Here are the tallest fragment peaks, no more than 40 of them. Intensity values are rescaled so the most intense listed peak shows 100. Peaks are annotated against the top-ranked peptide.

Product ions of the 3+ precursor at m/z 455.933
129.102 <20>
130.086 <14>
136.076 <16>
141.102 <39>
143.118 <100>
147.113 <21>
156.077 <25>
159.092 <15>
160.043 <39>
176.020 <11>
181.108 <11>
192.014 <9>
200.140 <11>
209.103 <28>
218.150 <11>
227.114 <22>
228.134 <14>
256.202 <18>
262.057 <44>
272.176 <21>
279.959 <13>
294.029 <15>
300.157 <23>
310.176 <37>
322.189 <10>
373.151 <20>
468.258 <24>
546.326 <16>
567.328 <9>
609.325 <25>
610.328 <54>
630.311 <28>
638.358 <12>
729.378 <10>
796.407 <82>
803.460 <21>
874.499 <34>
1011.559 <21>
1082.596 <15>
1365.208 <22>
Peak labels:
- y1, 147.113
- y2, 218.150
- y5, 546.326
- y8, 803.460
- y9, 874.499
- y10, 1011.559
- y11, 1082.596
- y1-H2O, 129.102
- y1-NH3, 130.086
- y2-H2O, 200.140
- a1, 143.118
- a2, 256.202
- internal IAH, 322.189
Best match: [Carbamidomethyl]-LIAHAGSLTNLAK
Match confidence: 70%
Not ruled out: none close
Precursor neutral mass: 1364.777 Da

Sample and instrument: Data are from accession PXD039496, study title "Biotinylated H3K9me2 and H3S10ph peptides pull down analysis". Organism(s): Mus musculus. Sample conditions: strain: EGFP-SSC cell line; material: spermatogonial stem cell lysate; treatment: H3S10ph peptide bait; time: 48 h differentiation co-culture; extract: biotin-streptavidin peptide pull-down, on-bead digest. Proteolysis: trypsin. What were the spectra measured on? Orbitrap Fusion Lumos. Charge deconvolution was applied to those fragments whose charge was readable.